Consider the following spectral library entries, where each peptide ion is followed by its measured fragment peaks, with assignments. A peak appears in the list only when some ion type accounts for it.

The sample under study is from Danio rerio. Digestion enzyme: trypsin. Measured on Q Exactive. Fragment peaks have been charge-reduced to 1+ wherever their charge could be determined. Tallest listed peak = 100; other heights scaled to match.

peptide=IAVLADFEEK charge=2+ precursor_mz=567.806
102.055 8 imm. E
120.081 35 imm. F
129.102 23 y1-H2O
130.086 9 y1-NH3
143.118 10 int AV-CO
147.113 22 y1
157.133 55 a2
159.077 2 int AD-CO
171.113 9 int AV
185.128 100 b2
185.164 37 int VL-CO
187.071 3 int AD
213.160 26 int VL
249.123 3 int FE-CO
258.145 11 y2-H2O
276.154 16 y2
277.118 6 int FE
284.197 29 b3
300.156 6 int LAD
334.141 4 int ADF
387.187 11 y3-H2O
392.144 5 int DFE
399.225 2 int VLAD
405.197 6 y3
406.158 3 int FEE
447.225 3 int LADF
463.181 4 int ADFE
521.187 2 int DFEE
552.265 24 y4
667.292 16 y5
720.318 2 y6-H2O
738.329 59 y6
851.412 57 y7
950.481 42 y8
1021.519 32 y9
ID confidence: 0.99

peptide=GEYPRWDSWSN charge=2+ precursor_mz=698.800
102.055 10 imm. E
133.061 88 y1
136.076 100 imm. Y
159.076 18 a2
159.092 52 imm. W
187.071 17 b2
202.082 8 y2-H2O
203.066 45 y2-NH3
220.093 56 y2
389.144 5 y3-NH3
603.285 5 b5
642.297 5 int PRWDS
904.395 38 b7
963.434 7 a8
973.406 6 b8-H2O
991.427 37 b8
1030.446 10 y8-NH3
1047.459 25 y8
1149.505 50 a9
1177.503 33 b9
1193.506 7 y9-NH3
1246.514 4 b10-H2O
1264.522 15 b10
ID confidence: 0.99

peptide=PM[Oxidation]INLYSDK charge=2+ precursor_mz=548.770
129.102 53 y1-H2O
130.086 50 y1-NH3
136.076 67 imm. Y
147.113 72 y1
181.098 38 b2-CH4SO
217.100 9 a2
244.129 10 y2-H2O
245.095 100 b2
262.141 33 y2
331.162 9 y3-H2O
341.218 12 int INL
349.171 56 y3
358.177 15 b3
391.196 9 int NLY
472.223 19 b4
494.225 5 y4-H2O
512.233 36 y4
585.304 8 b5
625.313 22 y5
739.362 58 y6
852.451 48 y7
999.473 24 y8
ID confidence: 0.95